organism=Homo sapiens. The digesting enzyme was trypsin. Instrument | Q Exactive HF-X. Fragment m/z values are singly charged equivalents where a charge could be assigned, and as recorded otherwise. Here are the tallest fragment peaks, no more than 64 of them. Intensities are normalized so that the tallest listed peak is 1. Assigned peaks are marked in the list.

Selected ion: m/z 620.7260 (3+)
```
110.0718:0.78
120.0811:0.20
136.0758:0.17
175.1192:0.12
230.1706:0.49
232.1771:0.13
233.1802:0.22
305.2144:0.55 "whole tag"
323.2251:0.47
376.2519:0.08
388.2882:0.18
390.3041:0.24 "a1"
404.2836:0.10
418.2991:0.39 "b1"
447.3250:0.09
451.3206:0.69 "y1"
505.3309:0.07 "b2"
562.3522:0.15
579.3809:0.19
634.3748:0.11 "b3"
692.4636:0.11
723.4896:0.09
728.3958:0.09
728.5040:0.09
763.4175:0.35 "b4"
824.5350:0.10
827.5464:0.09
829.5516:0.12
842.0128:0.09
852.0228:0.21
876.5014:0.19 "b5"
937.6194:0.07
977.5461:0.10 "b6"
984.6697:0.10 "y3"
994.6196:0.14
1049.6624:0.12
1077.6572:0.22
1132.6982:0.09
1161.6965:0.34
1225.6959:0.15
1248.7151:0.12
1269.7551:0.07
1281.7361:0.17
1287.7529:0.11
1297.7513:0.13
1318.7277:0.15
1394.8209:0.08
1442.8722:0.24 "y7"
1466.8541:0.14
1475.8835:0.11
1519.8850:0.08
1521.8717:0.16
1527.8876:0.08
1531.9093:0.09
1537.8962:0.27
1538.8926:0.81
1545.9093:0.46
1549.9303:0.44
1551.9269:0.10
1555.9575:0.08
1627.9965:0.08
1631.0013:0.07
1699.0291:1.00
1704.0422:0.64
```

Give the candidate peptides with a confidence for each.
* (tmtpro)-ISEEITK(tmtpro)K(tmtpro) (very high, 99%)

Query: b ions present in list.
b1, b2, b3, b4, b5 and b6.

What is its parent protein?
Titin (TTN, Q8WZ42), residues 539 to 546.